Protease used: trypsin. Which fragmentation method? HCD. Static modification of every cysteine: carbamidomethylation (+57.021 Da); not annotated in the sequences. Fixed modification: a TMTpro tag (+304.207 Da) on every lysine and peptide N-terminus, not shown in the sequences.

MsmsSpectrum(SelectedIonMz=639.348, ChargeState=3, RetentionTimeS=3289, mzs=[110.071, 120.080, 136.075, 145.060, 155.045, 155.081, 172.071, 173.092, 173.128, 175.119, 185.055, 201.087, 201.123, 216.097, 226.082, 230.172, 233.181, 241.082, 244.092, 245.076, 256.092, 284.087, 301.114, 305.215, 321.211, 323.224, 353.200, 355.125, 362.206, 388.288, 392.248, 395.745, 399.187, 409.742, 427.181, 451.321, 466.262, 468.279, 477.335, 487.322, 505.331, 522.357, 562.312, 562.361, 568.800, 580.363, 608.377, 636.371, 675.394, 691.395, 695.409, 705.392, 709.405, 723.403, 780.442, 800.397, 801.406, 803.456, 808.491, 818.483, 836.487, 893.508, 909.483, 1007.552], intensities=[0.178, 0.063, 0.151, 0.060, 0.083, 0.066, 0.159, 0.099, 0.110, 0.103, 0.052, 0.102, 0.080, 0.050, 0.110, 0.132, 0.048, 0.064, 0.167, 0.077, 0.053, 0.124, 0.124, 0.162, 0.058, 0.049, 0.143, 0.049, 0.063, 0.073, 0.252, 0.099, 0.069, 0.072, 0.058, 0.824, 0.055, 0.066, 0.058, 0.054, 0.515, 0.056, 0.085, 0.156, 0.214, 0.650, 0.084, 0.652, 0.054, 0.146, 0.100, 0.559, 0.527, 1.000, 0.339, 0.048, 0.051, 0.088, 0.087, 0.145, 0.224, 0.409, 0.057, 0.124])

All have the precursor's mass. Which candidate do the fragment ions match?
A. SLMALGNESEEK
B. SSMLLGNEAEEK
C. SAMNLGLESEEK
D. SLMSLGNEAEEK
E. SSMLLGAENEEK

Answer: D, SLMSLGNEAEEK.

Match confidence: 0.99
Identified fragments: b4 at 723.403, y1 at 451.321, b3 at 636.371, y2 at 580.363, b4-H2O at 705.392, y3 at 709.405, b2 at 505.331, b6 at 893.508, y4 at 780.442, b1 at 392.248, b5 at 836.487, int(NE) at 244.092, intact tag at 305.215, int(GN) at 172.071, y3-H2O at 691.395, b5-H2O at 818.483, int(GNE) at 301.114, b7 at 1007.552, int(NE-H2O) at 226.082, int(SL-CO) at 173.128, int(EA) at 201.087, a4 at 695.409, int(EA-CO) at 173.092, a5 at 808.491, a3 at 608.377, int(SL) at 201.123, a2 at 477.335, y5 at 909.483, b2-H2O at 487.322, int(NE-CO) at 216.097